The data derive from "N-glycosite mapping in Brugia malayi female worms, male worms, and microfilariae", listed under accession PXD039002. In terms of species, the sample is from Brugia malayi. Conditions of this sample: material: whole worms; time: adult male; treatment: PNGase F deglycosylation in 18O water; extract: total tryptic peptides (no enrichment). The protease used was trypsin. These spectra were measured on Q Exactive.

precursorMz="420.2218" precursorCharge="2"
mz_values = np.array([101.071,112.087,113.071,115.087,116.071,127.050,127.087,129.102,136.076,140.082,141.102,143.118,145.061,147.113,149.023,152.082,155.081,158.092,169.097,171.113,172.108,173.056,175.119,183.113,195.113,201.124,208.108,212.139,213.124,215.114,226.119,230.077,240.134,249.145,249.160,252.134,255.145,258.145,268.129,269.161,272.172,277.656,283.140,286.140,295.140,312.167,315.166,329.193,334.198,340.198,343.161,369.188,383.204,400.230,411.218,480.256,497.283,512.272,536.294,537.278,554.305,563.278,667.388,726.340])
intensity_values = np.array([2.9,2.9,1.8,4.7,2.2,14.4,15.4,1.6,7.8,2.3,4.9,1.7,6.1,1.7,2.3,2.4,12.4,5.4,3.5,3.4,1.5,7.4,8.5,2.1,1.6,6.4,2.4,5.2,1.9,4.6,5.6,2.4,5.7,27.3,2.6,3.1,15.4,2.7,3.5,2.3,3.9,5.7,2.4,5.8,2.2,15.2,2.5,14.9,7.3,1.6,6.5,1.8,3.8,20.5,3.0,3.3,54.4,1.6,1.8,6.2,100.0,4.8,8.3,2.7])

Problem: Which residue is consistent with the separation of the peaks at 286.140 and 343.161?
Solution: The peaks are 57.021 apart, matching glycine (G) with residue mass 57.021.

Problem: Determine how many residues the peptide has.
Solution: The peptide has 9 residues.

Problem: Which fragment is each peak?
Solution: {"y6": 554.305, "y5": 497.283, "y5++": 249.145, "y4": 400.230, "y2-NH3": 255.145, "int(GP-CO)": 127.087, "y3-NH3": 312.167, "y3": 329.193, "int(GP)": 155.081, "y1": 175.119, "y7": 667.388, "b2": 173.056, "y7++": 334.198, "b4": 343.161, "y6-NH3": 537.278, "a2": 145.061, "b3": 286.140, "y6++": 277.656, "int(GPA)": 226.119, "y1-NH3": 158.092, "int(PA-CO)": 141.102, "y2": 272.172, "y4-NH3": 383.204, "int(PA)": 169.097, "b3-H2O": 268.129, "int(IG)": 171.113, "y5-NH3": 480.256, "prec-H2O++": 411.218, "imm R-NH3": 112.087, "a3": 258.145, "a4": 315.166, "int(GPAG)": 283.140, "int(IG-CO)": 143.118}

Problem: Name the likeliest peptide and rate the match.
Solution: GDIGPAGPR
Estimated confidence: 0.99